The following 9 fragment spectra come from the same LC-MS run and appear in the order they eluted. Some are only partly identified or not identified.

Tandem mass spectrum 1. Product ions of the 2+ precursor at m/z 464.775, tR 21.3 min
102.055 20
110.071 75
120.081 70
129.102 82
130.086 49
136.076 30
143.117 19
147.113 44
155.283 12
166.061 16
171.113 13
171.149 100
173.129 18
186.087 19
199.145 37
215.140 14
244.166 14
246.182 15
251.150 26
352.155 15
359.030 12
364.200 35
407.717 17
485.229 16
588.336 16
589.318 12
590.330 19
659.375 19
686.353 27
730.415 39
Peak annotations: 147.113 y(1)+, 246.182 y(2)+, 588.336 y(6)+, 659.375 y(7)+, 730.415 y(8)+, 199.145 b(2)+, 129.102 y(1)-H2O+, 130.086 y(1)-NH3+, 171.149 a(2)+
Possible peptides:
  VVAAVGDAVK: 95%
Order taken from the database: V5-A8

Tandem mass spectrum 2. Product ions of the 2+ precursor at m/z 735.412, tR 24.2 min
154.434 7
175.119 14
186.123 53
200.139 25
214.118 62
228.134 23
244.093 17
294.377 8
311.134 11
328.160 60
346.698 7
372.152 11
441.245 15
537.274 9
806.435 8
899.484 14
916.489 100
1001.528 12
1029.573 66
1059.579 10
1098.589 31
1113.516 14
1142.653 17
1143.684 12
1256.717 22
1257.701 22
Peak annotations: 175.119 y(1)+, 916.489 y(8)+, 1029.573 y(9)+, 1142.653 y(10)+, 1256.717 y(11)+, 214.118 b(2)+, 328.160 b(3)+, 441.245 b(4)+, 311.134 b(3)-NH3+, 186.123 a(2)+, 200.139 int. NI-CO, 228.134 int. NI, 1257.701 y(11)+ isotope
Possible peptides:
  NVNILGTNNNIKR: 90%
Order taken from the database: N1-V2, G6-K12

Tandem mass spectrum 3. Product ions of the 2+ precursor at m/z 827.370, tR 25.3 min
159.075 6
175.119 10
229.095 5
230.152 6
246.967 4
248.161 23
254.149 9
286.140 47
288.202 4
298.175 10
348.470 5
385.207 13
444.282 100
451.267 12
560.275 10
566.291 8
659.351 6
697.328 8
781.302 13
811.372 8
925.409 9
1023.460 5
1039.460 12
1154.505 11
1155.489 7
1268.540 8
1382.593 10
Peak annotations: 175.119 y(1)+, 288.202 y(2)+, 451.267 y(3)+, 566.291 y(4)+, 697.328 y(5)+, 811.372 y(6)+, 925.409 y(7)+, 1039.460 y(8)+, 1154.505 y(9)+, 1268.540 y(10)+, 1382.593 y(11)+, 159.075 b(2)+, 254.149 b(3)-H2O+, 1155.489 y(9)+ isotope
Possible peptides:
  GTINNDNNNMDYLR: 99%
Order taken from the database: G1-T2

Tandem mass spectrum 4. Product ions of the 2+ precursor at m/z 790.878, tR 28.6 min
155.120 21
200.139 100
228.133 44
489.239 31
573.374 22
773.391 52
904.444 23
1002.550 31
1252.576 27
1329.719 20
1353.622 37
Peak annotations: 489.239 y(4)+, 773.391 y(7)+, 904.444 y(8)+, 1252.576 y(11)+, 1353.622 y(12)+, 228.133 b(2)+, 200.139 a(2)+
Possible peptides:
  NLTSNFMGQVNNNK: 90%
Order taken from the database: N1-L2, S4-F6, G8-V10, N11-K14

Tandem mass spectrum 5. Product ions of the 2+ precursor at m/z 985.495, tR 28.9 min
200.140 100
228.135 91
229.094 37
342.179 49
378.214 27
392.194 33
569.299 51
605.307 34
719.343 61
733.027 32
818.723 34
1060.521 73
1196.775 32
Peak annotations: 392.194 y(3)+, 605.307 y(5)+, 719.343 y(6)+, 1060.521 y(9)+, 228.135 b(2)+, 342.179 b(3)+, 569.299 b(5)+, 200.140 a(2)+, 229.094 int. NN
Possible peptides:
  NINNINNINNINNVNMK: 90%
Order taken from the database: N1-I2, N4-I5, N6-I8, N9-I11, N13-V14, N15-K17

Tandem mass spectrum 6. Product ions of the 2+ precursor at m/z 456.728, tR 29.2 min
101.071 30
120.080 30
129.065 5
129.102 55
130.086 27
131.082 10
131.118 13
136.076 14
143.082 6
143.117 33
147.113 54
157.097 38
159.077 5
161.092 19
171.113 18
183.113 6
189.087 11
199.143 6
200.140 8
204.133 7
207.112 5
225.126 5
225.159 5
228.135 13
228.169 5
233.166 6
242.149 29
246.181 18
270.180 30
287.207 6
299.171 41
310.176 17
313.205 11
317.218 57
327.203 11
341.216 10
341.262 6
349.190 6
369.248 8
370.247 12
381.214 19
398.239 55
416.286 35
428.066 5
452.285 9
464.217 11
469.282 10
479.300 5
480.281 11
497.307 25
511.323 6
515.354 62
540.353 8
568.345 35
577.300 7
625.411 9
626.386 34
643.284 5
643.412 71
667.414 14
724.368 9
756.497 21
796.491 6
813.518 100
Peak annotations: 147.113 y(1)+, 349.190 y(3)+, 464.217 y(4)+, 577.300 y(5)+, 724.368 y(6)+, 189.087 b(2)+, 129.102 y(1)-H2O+, 130.086 y(1)-NH3+, 161.092 a(2)+, 120.080 immonium F
Possible peptides:
  TSFIDAMK: 90%
Order taken from the database: T1-S2, A6-M7
Looks chimeric with: VGLQVVAVK/2 at m/z 456.80, with 157.097 b(2)+, 246.181 y(2)+, 270.180 b(3)+, 317.218 y(3)+, 398.239 b(4)+, 416.286 y(4)+, 497.307 b(5)+, 515.354 y(5)+, 643.412 y(6)+, 667.414 b(7)+, 756.497 y(7)+, 813.518 y(8)+

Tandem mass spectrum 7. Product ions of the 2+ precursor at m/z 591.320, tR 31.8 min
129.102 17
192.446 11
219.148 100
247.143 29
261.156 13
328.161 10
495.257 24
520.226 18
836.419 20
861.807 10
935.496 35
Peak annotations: 261.156 y(2)+, 495.257 y(4)+, 836.419 y(7)+, 935.496 y(8)+, 247.143 b(2)+, 129.102 y(1)-H2O+, 219.148 a(2)+, 328.161 int. VNN
Possible peptides:
  FVVNNISFNK: 90%
Order taken from the database: F1-V2, N4-I6, S7-F8, N9-K10

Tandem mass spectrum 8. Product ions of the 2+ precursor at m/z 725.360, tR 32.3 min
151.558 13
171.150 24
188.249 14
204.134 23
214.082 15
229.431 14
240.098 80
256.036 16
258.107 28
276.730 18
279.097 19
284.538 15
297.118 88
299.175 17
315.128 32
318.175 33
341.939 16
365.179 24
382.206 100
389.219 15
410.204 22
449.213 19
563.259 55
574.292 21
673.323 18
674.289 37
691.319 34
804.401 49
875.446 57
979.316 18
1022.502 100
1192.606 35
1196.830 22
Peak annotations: 204.134 y(2)+, 318.175 y(3)+, 449.213 y(4)+, 563.259 y(5)+, 691.319 y(6)+, 804.401 y(7)+, 875.446 y(8)+, 1022.502 y(9)+, 1192.606 y(11)+, 258.107 b(2)+, 315.128 b(3)+, 674.289 y(6)-NH3+, 240.098 b(2)-H2O+, 297.118 b(3)-H2O+, 410.204 b(4)-H2O+, 299.175 int. QGI, 389.219 int. GIFA
Possible peptides:
  EQGIFAIQNMNGK: 99%
Order taken from the database: E1-Q2, G12-K13

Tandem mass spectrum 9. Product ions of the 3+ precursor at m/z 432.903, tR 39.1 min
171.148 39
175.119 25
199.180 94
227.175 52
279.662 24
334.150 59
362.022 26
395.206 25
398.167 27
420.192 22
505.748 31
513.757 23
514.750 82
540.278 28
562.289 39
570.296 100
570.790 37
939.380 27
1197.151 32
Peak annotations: none made
Possible peptides: no peptide assigned

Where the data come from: Peptides were generated by digestion with trypsin. Frag. method: HCD.